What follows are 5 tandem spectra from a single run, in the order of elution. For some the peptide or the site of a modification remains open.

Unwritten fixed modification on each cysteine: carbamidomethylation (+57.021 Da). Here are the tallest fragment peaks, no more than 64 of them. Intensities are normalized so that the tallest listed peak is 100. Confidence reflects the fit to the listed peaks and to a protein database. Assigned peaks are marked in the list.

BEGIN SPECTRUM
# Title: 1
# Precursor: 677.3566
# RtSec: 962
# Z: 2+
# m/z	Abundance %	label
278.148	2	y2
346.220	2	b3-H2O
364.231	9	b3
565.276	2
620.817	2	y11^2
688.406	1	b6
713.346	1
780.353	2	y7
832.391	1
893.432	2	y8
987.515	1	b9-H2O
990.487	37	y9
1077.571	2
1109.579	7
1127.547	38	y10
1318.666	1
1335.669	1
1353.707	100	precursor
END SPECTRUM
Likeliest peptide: LIHPLNTESAMK (99%)
Monoisotopic mass: 1352.7122 Da
Matched intensity: 93%

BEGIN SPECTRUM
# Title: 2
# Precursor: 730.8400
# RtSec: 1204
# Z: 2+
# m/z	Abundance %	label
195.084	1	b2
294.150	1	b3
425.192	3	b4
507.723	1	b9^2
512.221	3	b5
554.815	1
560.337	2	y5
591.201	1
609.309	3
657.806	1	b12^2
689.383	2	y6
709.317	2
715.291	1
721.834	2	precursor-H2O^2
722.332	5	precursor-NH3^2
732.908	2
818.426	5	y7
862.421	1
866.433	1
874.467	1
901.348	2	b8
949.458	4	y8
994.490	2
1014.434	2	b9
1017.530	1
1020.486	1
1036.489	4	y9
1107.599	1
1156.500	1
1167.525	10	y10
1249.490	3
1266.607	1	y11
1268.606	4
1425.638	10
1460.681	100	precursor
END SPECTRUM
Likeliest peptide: GHVMSMEELSNVK (99%)
Monoisotopic mass: 1459.6799 Da
Matched intensity: 80%

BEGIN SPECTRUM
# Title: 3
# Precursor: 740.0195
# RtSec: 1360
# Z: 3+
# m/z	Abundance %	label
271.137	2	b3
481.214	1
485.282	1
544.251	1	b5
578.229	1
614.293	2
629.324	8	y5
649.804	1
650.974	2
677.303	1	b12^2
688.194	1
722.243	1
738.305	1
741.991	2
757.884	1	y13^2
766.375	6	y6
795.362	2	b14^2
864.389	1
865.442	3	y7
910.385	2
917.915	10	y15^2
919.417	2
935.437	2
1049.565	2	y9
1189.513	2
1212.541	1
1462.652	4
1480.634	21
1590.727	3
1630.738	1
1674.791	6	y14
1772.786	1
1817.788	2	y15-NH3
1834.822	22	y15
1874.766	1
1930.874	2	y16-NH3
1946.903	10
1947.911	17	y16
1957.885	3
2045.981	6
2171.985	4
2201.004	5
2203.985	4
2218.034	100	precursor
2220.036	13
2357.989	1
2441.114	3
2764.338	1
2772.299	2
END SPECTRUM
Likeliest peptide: GNVICCNDHVALVHPDIER (90%)
Monoisotopic mass: 2217.0419 Da
Matched intensity: 64%

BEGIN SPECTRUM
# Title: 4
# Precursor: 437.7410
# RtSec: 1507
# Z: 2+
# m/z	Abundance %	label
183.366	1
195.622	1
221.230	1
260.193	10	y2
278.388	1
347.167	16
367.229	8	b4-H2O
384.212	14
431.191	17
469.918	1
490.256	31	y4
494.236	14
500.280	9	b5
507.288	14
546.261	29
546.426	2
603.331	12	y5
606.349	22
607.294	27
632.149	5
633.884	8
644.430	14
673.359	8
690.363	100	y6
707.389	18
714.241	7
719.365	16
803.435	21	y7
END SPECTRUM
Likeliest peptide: ALSIDDLK (99%)
Monoisotopic mass: 873.4807 Da
Matched intensity: 45%

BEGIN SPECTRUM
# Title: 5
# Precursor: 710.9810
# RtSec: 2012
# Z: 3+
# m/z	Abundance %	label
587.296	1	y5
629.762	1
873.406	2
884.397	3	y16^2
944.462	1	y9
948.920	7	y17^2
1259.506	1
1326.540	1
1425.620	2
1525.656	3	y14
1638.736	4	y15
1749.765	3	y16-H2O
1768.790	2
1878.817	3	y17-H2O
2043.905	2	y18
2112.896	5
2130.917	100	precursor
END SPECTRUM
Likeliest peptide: SFEELTVDEVASAQPDIDK, carrying a calcium ion in place of two protons (+37.947 Da) at an undetermined site (40%); or anything else (60%)

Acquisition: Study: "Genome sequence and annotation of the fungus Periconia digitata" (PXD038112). The material is from Periconia digitata. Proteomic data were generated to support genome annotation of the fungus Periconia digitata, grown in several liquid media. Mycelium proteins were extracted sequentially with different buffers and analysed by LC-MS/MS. Sample details: strain: Y3 (CNCM I-4278); material: mycelium. Digestion was done with trypsin. MS/MS acquired on timsTOF Pro.